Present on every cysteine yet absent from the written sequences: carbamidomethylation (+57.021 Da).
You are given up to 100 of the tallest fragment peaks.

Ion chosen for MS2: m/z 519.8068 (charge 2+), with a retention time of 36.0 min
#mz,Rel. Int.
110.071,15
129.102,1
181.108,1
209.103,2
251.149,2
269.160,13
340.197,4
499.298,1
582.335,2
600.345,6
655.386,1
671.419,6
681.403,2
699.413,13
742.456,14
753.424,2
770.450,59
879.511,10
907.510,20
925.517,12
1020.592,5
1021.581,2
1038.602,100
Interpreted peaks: 110.07 = Imm-H, 181.11 = int AH-28, 209.10 = int AH, 251.15 = y(2)-18, 269.16 = y(2), 340.20 = y(3), 499.30 = b(4), 582.34 = b(5)-18, 600.35 = b(5), 671.42 = a(6), 681.40 = b(6)-18, 699.41 = b(6), 742.46 = a(7), 753.42 = b(7)-17, 770.45 = b(7), 879.51 = a(8), 907.51 = b(8), 1038.60 = precursor
Candidates, best first:
- RLTQTVAHL (prob. 0.99)
PTMs: none | Elemental formula: C45H79N15O13 | Calculated mass: 1037.5982 Da | Bond coverage: 5 of 8 | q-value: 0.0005 | Source protein: Ubiquitin-like protein ISG15 (ISG15, P05161) | Order not fixed by the main ion series: R1-Q4

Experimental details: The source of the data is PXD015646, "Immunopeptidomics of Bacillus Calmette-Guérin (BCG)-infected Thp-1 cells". The sample: organism: Homo sapiens infected with Mycobacterium bovis BCG; strain: THP-1; material: macrophage-like cells (PMA-differentiated); treatment: infection with BCG-GFP; extract: HLA class I-bound peptides (W6/32 immunoprecipitation); fraction: pooled even HPLC fractions. Proteolytic digestion was not part of the sample preparation. Data were collected on Orbitrap Fusion Lumos.